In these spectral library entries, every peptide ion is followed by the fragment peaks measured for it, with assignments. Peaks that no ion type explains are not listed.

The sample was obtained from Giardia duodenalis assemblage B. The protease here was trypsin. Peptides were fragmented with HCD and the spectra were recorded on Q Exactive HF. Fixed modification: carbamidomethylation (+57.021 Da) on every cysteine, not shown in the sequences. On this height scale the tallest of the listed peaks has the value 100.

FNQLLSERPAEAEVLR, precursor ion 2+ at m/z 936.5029
158.0926,11[y1-NH3] 175.1189,100[y1] 242.1502,11[QL internal]
243.1092,10[NQ internal] 262.1174,18[b2] 271.1758,19[y2-NH3]
288.2035,12[y2] 356.1939,7[NQL internal] 370.2484,6[y3-NH3]
373.1514,6[b3-NH3] 387.2705,46[y3] 390.1769,32[b3]
503.2616,22[b4] 520.7960,39[y9(2+)] 587.3519,54[y5]
616.3457,8[b5] 743.3658,9[b13(2+)] 805.9432,8[y14(2+)]
854.4515,6[y15-NH3(2+)] 884.4851,61[y8] 927.4979,33[parent-H2O(2+)]
927.9918,49[parent-NH3(2+)] 988.5247,23[b8] 1023.5562,14[y9-NH3]
1040.5800,9[y9] 1152.6078,11[y10-NH3] 1239.6328,44[y11-NH3]
1285.6517,35[b11] 1352.7136,28[y12-NH3] 1465.7947,9[y13-NH3]
1485.7371,33[b13] 1584.7899,13[b14] 1697.9000,31[b15]
Probability: 0.99

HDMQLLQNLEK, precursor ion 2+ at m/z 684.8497
101.0713,18[immonium Q] 102.0553,16[immonium E] 104.0534,8[immonium M]
110.0716,100[immonium H] 129.1024,76[y1-H2O] 130.0863,21[y1-NH3]
147.1127,42[y1] 253.0930,54[b2] 258.1447,18[y2-H2O]
276.1531,11[y2] 366.1219,11[b3-H2O] 503.2817,9[y4]
512.1911,13[b4] 625.2749,16[b5] 631.3400,10[y5]
738.3590,13[b6] 744.4288,12[y6] 857.5161,8[y7]
866.4165,11[b7] 980.4619,16[b8] 1116.6056,16[y9]
1231.6359,13[y10]
Probability: 0.99

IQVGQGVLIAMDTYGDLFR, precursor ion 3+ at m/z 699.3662
157.1336,19[IA-CO internal] 175.1193,49[y1] 185.1293,11[IA internal]
200.1382,41[QV-CO internal] 201.1234,19[DL-CO internal] 217.0813,11[DT internal]
219.0809,10[MD-CO internal] 225.1232,13[b2-NH3] 228.1345,22[QV internal]
229.1181,15[DL internal] 242.1501,49[b2] 247.0755,31[MD internal]
285.1566,15[QVG internal] 322.1876,16[y2] 398.2400,28[b4]
435.2701,60[y3] 550.3036,15[y4] 583.3199,26[b6]
607.3193,88[y5] 665.3574,16[b7-NH3] 682.3898,57[b7]
770.3812,64[y6] 778.4496,12[b8-NH3] 795.4760,79[b8]
871.4285,85[y7] 908.5437,12[b9] 968.4470,23[y8-H2O]
986.4557,100[y8] 1117.4989,79[y9] 1170.5267,16[y10-H2O]
1188.5322,71[y10] 1301.6135,18[y11]
Probability: 0.99

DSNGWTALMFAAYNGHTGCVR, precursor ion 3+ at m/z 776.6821
172.0721,13[NG internal] 173.0923,30[TA internal] 175.0715,25[a2]
175.1191,41[y1] 185.0558,13[b2-H2O] 185.1288,22[AL internal]
202.0828,15[SN internal] 203.0667,21[b2] 219.1126,13[FA internal]
245.1310,16[LM internal] 259.1038,13[SNG internal] 286.1764,49[TAL internal]
290.1499,13[FAA internal] 299.0984,12[b3-H2O] 316.1684,13[ALM internal]
350.1526,22[MFA internal] 356.1205,15[b4-H2O] 374.1310,66[b4]
491.2398,27[y4] 567.7565,15[y10(2+)] 592.2863,40[y5]
603.2804,20[y11(2+)] 676.8134,35[y12(2+)] 729.3444,21[y6]
742.3288,32[y13(2+)] 786.3637,56[y7] 798.8770,21[y14(2+)]
834.3899,21[y15(2+)] 884.9124,18[y16(2+)] 900.4109,82[y8]
1046.4448,14[y9-NH3] 1063.4734,86[y9] 1134.5117,100[y10]
1205.5448,94[y11] 1352.6161,70[y12] 1483.6395,23[y13]
Probability: 0.99